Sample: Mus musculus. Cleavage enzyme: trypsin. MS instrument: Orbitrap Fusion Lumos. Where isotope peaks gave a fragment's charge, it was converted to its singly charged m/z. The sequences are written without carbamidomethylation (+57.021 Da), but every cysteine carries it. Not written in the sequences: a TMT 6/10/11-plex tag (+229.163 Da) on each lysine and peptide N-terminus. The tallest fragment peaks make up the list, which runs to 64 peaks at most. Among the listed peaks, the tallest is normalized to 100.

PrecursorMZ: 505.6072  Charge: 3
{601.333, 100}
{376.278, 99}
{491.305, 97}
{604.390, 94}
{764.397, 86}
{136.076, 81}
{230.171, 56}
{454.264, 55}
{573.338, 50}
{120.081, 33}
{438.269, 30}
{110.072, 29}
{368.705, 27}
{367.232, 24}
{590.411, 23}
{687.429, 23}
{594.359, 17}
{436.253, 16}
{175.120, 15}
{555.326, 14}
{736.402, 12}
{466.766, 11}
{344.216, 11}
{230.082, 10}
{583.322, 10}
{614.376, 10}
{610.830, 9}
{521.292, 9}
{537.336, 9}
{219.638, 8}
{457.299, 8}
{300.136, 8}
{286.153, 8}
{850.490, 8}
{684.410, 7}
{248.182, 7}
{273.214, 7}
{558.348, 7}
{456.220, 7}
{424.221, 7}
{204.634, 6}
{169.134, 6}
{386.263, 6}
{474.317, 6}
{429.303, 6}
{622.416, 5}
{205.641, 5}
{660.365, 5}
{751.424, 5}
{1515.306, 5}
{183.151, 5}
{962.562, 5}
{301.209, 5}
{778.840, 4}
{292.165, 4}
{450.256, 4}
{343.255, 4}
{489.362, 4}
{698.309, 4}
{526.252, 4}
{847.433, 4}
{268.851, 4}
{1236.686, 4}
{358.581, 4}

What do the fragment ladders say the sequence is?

Precursor m/z 505.6072 at 3+ works out to 1513.800 Da neutral mass.

The y series is read from the C-terminus and starts from water plus a proton (19.018):
y1 376.278: +357.260 = K(+229.16)
y2 491.305: +115.027 = D
y3 604.390: +113.085 = L/I
y4 751.424: +147.034 = M(+15.99)
End of the y ladder to MH+: 763.38 = a gap of unknown composition

b ions: N-terminus first, starting mass one proton (1.007):
b1 367.232: +366.225 = H with the terminal +229.16
b2 454.264: +87.032 = S
b3 601.333: +147.069 = F
b4 764.397: +163.064 = Y

Peptide match HSFYM[Oxidation]LDK; calc. mass 1513.800 Da. The masses do not tell L from I, so that choice is not read from the ladders.

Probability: 99%
Fragment annotation: 110.072: imm(H) | 120.081: imm(F) | 136.076: imm(Y) | 230.171: whole tag | 292.165: b3-H2O(2+) | 367.232: b1 | 376.278: y1 | 436.253: b2-H2O | 454.264: b2 | 456.220: b5(2+) | 491.305: y2 | 573.338: a3 | 583.322: b3-H2O | 601.333: b3 | 604.390: y3 | 687.429: y4-CH4SO | 736.402: a4 | 751.424: y4 | 764.397: b4 | 847.433: b5-CH4SO | 850.490: y5-CH4SO